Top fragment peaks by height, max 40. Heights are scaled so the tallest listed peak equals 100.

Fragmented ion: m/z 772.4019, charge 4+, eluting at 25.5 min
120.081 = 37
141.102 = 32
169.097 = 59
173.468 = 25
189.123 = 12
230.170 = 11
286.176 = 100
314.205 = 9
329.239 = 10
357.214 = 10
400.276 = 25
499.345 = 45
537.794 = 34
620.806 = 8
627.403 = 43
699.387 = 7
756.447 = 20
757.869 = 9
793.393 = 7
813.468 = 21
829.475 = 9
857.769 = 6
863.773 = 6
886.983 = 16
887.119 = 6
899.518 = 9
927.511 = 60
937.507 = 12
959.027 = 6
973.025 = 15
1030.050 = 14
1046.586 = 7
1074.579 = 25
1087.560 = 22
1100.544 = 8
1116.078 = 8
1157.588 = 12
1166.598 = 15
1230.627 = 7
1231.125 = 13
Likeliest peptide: [TMT6plex]-VAVQEGNFPEK[TMT6plex]DTANN[Deamidated]GTQQAAAPAV - 95%
Modifications: a TMT 6/10/11-plex tag on the N-terminus, a TMT 6/10/11-plex tag on K11 and deamidation on N16 | Monoisotopic mass: 3085.5722 Da | Precursor error: +2.0 ppm | Intensity explained: 84% | Protein's organism: Chaetomium thermophilum
Fragment annotation: 286.18 = y3, 927.51 = b7, 169.10 = internal AP, 499.35 = b3, 627.40 = b4, 120.08 = immonium F, 141.10 = internal AP-CO, 400.28 = b2, 1074.58 = b8, 1087.56 = b16^2+, 813.47 = b6, 756.45 = b5, 886.98 = b12^2+, 973.03 = b14^2+, 1166.60 = b18^2+, 1030.05 = b15^2+, 1231.13 = b19^2+ isotope, 1157.59 = b18-H2O^2+, 189.12 = y2, 937.51 = b13^2+, 230.17 = whole tag, 329.24 = b1, 357.21 = y4, 899.52 = a7, 829.48 = b11^2+, 1116.08 = b17^2+, 1230.63 = b19^2+, 699.39 = internal PEK[TMT6plex]D, 1046.59 = a8

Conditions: The sample analysed here came from Thermochaetoides thermophila. Sample conditions: strain: CGMCC 3.17990; material: mycelium; medium: CCM medium; time: 3 days growth; temperature: 30, 50 and 55 °C mixed in one TMT set; fraction: 3. Digest: trypsin. MS2 spectra: HCD, acquired on Q Exactive Plus.